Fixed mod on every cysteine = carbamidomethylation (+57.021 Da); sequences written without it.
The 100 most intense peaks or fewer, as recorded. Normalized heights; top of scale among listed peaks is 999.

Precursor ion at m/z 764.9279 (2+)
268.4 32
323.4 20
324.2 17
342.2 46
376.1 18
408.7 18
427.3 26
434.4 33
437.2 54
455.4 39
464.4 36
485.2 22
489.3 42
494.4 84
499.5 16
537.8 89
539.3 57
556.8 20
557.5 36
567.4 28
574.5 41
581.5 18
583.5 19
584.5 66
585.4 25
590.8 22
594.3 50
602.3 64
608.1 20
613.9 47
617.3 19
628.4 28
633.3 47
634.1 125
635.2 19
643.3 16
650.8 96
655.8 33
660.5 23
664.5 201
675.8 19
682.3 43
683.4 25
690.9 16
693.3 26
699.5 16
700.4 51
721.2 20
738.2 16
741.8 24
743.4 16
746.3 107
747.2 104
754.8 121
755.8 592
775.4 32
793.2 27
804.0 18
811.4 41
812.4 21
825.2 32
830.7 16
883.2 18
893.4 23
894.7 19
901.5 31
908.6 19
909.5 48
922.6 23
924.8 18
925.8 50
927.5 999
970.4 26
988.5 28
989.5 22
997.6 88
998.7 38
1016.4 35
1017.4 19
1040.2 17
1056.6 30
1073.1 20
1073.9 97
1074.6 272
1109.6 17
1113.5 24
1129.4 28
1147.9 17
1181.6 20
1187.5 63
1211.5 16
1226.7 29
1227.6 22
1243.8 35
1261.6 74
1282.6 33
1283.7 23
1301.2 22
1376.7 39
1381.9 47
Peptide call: EVLLFPAMK[Label:13C(6)]PEDK[Label:13C(6)]
Posterior probability: 0.99
Formula: C58[13C]12H113N15O20S
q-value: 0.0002
Species: Mus musculus
Precursor neutral mass: 1527.841 Da
Order taken from the database: E1-V2, P6-M8, P10-E11
Matched peaks:
ion	m/z
y8	927.5
precursor-H2O 2+	755.8
y9	1074.6
y11 2+	650.8
y9 2+	537.8
y4	494.4
b11	1261.6
b5	602.3
y10	1187.5
b4-H2O	437.2
y8-H2O	909.5
y12-H2O	1381.9
b3	342.2
b12	1376.7
b11-H2O	1243.8
y11-H2O	1282.6
b8	901.5
y9-H2O	1056.6
y5	628.4
a4	427.3

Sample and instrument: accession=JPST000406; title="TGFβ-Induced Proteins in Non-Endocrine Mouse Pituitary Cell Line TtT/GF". The analysed material came from Mus musculus. Recorded for this sample: strain: TtT/GF; material: cultured cells; silac mix: vehicle (light) and TGFβ (heavy); fraction: fraction 4. The peptides result from digestion with trypsin. Measured on LTQ Orbitrap. Fragment masses are of low resolution, good to about 0.5 m/z.